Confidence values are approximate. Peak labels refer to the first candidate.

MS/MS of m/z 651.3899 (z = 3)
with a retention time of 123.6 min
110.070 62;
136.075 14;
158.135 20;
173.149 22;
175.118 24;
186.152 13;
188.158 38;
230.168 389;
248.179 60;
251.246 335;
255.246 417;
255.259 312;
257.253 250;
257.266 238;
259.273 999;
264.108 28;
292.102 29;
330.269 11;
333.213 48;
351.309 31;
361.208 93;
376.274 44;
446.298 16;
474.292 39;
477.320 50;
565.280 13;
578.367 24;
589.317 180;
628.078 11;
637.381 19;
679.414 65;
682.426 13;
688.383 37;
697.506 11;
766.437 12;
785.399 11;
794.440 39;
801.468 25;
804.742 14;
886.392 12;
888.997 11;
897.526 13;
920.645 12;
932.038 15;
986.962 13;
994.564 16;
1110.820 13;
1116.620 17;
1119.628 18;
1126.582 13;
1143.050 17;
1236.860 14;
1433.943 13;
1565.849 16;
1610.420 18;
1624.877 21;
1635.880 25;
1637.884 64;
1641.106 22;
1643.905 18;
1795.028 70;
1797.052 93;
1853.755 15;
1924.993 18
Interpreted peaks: y1 (376.274); y2 (477.320); y3 (578.367); y4 (679.414); y5 (794.440); y8(2+) (682.426); b1 (361.208); b2 (474.292); b3 (589.317); b4 (688.383); b5 (801.468); b7(2+) (637.381); a1 (333.213); a2 (446.298); whole tag (230.168)
Peptide call: (+229.16)-MIDVLK(+229.16)DTTTK(+229.16) (90%)
Mods: a TMT 6/10/11-plex tag on the N-terminus, a TMT 6/10/11-plex tag on K6 and a TMT 6/10/11-plex tag on K11
Molecular formula: C78[13C]12H157N16[15N]3O25S
Bonds covered: 10 of 10
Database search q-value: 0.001
Protein: Uncharacterized protein (MGAL_10B055462, A0A8B6GZE3)
Protein positions: 270-280
Peptide ends: one end was not made by the enzyme
Stretches of unproven order: none

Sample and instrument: The sample was taken from Mytilus galloprovincialis. Sample details: material: oocytes; multiplexed conditions: seawater control, DMSO 1.5 M, ethylene glycol 1.5 M, each cryoprotectant with flash freezing or monitored slow freezing; fraction: 7. Protease for the digest: trypsin. Spectra were acquired on LTQ Orbitrap Elite.